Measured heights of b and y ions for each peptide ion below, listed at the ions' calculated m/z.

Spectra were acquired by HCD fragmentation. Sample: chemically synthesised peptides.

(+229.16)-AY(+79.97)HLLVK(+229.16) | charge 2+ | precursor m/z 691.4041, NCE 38
- 301.207 [300] (b(1))
- 376.276 [1000] (y(1))
- 397.694 [60] (b(4)++)
- 454.236 [40] (b(5)++)
- 475.344 [450] (y(2))
- 541.304 [80] (y(6)++)
- 544.237 [290] (b(2))
- 588.428 [490] (y(3))
- 681.296 [390] (b(3))
- 701.512 [280] (y(4))
- 794.380 [390] (b(4))
- 838.571 [190] (y(5))
- 907.464 [440] (b(5))
- 1006.532 [350] (b(6))
- 1081.601 [70] (y(6))

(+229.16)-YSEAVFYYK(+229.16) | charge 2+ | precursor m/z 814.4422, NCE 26
- 376.276 [530] (y(1))
- 393.234 [540] (b(1))
- 480.266 [200] (b(2))
- 539.339 [550] (y(2))
- 609.308 [510] (b(3))
- 680.345 [600] (b(4))
- 702.402 [600] (y(3))
- 779.414 [920] (b(5))
- 849.471 [1000] (y(4))
- 926.482 [610] (b(6))
- 948.539 [380] (y(5))
- 1019.576 [440] (y(6))
- 1089.545 [490] (b(7))
- 1148.619 [200] (y(7))
- 1235.651 [610] (y(8))
- 1252.609 [250] (b(8))

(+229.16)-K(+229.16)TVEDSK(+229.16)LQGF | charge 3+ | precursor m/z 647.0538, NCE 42
- 166.086 [390] (y(1))
- 223.108 [160] (y(2))
- 294.218 [320] (b(1)++)
- 344.742 [500] (b(2)++)
- 351.166 [40] (y(3))
- 394.276 [240] (b(3)++)
- 458.797 [230] (b(4)++)
- 516.310 [1000] (b(5)++)
- 559.827 [140] (b(6)++)
- 587.428 [250] (b(1))
- 688.476 [100] (b(2))
- 738.455 [90] (b(7)++)
- 787.544 [60] (b(3))
- 794.997 [40] (b(8)++)
- 821.508 [60] (y(5))
- 908.540 [180] (y(6))
- 916.587 [90] (b(4))
- 1023.567 [50] (y(7))
- 1031.614 [240] (b(5))
- 1118.646 [110] (b(6))
- 1152.610 [60] (y(8))
- 1352.726 [40] (y(10))

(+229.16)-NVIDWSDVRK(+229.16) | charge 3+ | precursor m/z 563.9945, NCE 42
- 266.692 [30] (y(2)++)
- 316.226 [1000] (y(3)++)
- 344.213 [280] (b(1))
- 373.740 [10] (y(4)++)
- 376.276 [310] (y(1))
- 417.256 [10] (y(5)++)
- 443.282 [290] (b(2))
- 510.295 [250] (y(6)++)
- 556.366 [120] (b(3))
- 567.809 [10] (y(7)++)
- 624.351 [20] (y(8)++)
- 631.445 [60] (y(3))
- 671.393 [450] (b(4))
- 673.885 [20] (y(9)++)
- 833.504 [20] (y(5))
- 857.472 [20] (b(5))
- 944.504 [10] (b(6))
- 1059.531 [90] (b(7))
- 1134.610 [20] (y(7))

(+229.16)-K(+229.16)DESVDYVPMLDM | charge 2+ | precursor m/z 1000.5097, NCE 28
- 150.058 [10] (y(1))
- 265.085 [20] (y(2))
- 378.169 [60] (y(3))
- 509.210 [20] (y(4))
- 566.816 [250] (b(6)++)
- 587.428 [20] (b(1))
- 606.263 [730] (y(5))
- 648.348 [410] (b(7)++)
- 697.882 [1000] (b(8)++)
- 702.455 [40] (b(2))
- 705.331 [40] (y(6))
- 746.408 [140] (b(9)++)
- 811.929 [290] (b(10)++)
- 831.498 [10] (b(3))
- 868.471 [130] (b(11)++)
- 918.530 [10] (b(4))
- 925.984 [250] (b(12)++)
- 1017.598 [30] (b(5))
- 1132.625 [100] (b(6))
- 1295.688 [130] (b(7))
- 1394.757 [430] (b(8))

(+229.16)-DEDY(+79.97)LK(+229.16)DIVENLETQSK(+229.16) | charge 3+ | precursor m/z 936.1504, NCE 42
- 345.197 [440] (b(1))
- 376.276 [530] (y(1))
- 463.308 [560] (y(2))
- 474.240 [170] (b(2))
- 589.267 [730] (b(3))
- 591.366 [310] (y(3))
- 651.823 [120] (b(6)++)
- 692.414 [590] (y(4))
- 709.336 [1000] (b(7)++)
- 765.878 [170] (b(8)++)
- 815.412 [210] (b(9)++)
- 821.457 [270] (y(5))
- 832.296 [120] (b(4))
- 879.934 [80] (b(10)++)
- 934.541 [140] (y(6))
- 936.955 [210] (b(11)++)
- 945.380 [140] (b(5))
- 1048.584 [120] (y(7))
- 1177.626 [150] (y(8))
- 1276.695 [120] (y(9))

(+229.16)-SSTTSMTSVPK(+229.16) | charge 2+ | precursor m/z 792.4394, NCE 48
- 317.202 [500] (b(1))
- 376.276 [330] (y(1))
- 404.234 [340] (b(2))
- 473.328 [1000] (y(2))
- 505.282 [320] (b(3))
- 572.397 [30] (y(3))
- 606.330 [320] (b(4))
- 659.429 [10] (y(4))
- 693.362 [460] (b(5))
- 824.402 [200] (b(6))
- 925.450 [110] (b(7))
- 1012.482 [40] (b(8))

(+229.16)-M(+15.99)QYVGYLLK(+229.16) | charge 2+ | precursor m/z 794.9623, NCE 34
- 376.276 [1000] (y(1))
- 377.206 [260] (b(1))
- 489.360 [450] (y(2))
- 505.264 [130] (b(2))
- 602.444 [330] (y(3))
- 668.328 [190] (b(3))
- 765.507 [160] (y(4))
- 767.396 [150] (b(4))
- 822.529 [710] (y(5))
- 921.597 [250] (y(6))
- 987.481 [60] (b(6))
- 1084.660 [140] (y(7))
- 1100.565 [50] (b(7))
- 1212.719 [90] (y(8))

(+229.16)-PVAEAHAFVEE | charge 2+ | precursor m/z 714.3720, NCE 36
- 277.103 [20] (y(2))
- 417.737 [1000] (b(6)++)
- 426.291 [20] (b(2))
- 453.256 [810] (b(7)++)
- 497.328 [30] (b(3))
- 526.790 [230] (b(8)++)
- 576.324 [40] (b(9)++)
- 626.371 [130] (b(4))
- 640.845 [20] (b(10)++)
- 697.408 [350] (b(5))
- 834.467 [40] (b(6))
- 905.504 [20] (b(7))

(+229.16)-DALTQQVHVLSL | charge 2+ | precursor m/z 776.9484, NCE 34
- 110.071 [490] (imm. H)
- 219.134 [20] (y(2))
- 345.197 [50] (b(1))
- 416.234 [40] (b(2))
- 529.318 [130] (b(3))
- 561.809 [1000] (b(8)++)
- 568.345 [60] (y(5))
- 569.335 [10] (y(10)++)
- 611.343 [340] (b(9)++)
- 630.366 [110] (b(4))
- 667.885 [120] (b(10)++)
- 711.401 [50] (b(11)++)
- 758.425 [130] (b(5))
- 886.483 [360] (b(6))
- 985.552 [500] (b(7))
- 1122.610 [10] (b(8))

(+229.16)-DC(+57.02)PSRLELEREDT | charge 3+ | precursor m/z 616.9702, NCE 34
- 120.066 [217] (y(1))
- 235.092 [130] (y(2))
- 345.197 [1000] (b(1))
- 423.210 [478] (b(5)++)
- 479.753 [43] (b(6)++)
- 505.228 [696] (b(2))
- 520.236 [174] (y(4))
- 544.274 [696] (b(7)++)
- 600.816 [348] (b(8)++)
- 649.279 [130] (y(5))
- 665.337 [435] (b(9)++)
- 672.841 [87] (y(11)++)
- 689.313 [87] (b(4))
- 752.857 [478] (y(12)++)
- 762.363 [217] (y(6))
- 891.405 [130] (y(7))
- 1004.490 [174] (y(8))

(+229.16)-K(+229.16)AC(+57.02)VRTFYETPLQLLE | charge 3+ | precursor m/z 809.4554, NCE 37
- 148.060 [240] (y(1))
- 261.145 [380] (y(2))
- 294.218 [10] (b(1)++)
- 374.229 [20] (y(3))
- 409.752 [10] (b(3)++)
- 459.286 [10] (b(4)++)
- 537.336 [40] (b(5)++)
- 587.428 [80] (b(1))
- 587.860 [20] (b(6)++)
- 658.465 [10] (b(2))
- 661.394 [60] (b(7)++)
- 742.926 [110] (b(8)++)
- 807.447 [710] (b(9)++)
- 857.971 [1000] (b(10)++)
- 906.498 [140] (b(11)++)
- 963.040 [720] (b(12)++)
- 1027.069 [680] (b(13)++)
- 1083.611 [40] (b(14)++)
- 1613.887 [10] (b(9))
- 1714.935 [10] (b(10))

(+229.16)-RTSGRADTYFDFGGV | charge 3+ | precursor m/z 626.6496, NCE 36
- 118.086 [240] (y(1))
- 175.108 [220] (y(2))
- 232.129 [70] (y(3))
- 379.198 [20] (y(4))
- 386.271 [20] (b(1))
- 394.240 [20] (b(5)++)
- 429.759 [20] (b(6)++)
- 487.272 [220] (b(7)++)
- 537.796 [30] (b(8)++)
- 619.328 [70] (b(9)++)
- 692.862 [80] (b(10)++)
- 750.376 [1000] (b(11)++)
- 823.910 [70] (b(12)++)
- 852.421 [140] (b(13)++)
- 880.931 [100] (b(14)++)

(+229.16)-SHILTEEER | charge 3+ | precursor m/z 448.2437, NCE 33
- 175.119 [100] (y(1))
- 227.634 [140] (b(2)++)
- 284.176 [120] (b(3)++)
- 304.162 [140] (y(2))
- 317.202 [70] (b(1))
- 340.718 [30] (b(4)++)
- 391.242 [20] (b(5)++)
- 433.204 [60] (y(3))
- 454.261 [1000] (b(2))
- 455.763 [10] (b(6)++)
- 562.247 [110] (y(4))
- 567.345 [190] (b(3))
- 663.294 [510] (y(5))
- 680.429 [20] (b(4))
- 776.378 [310] (y(6))
- 889.463 [20] (y(7))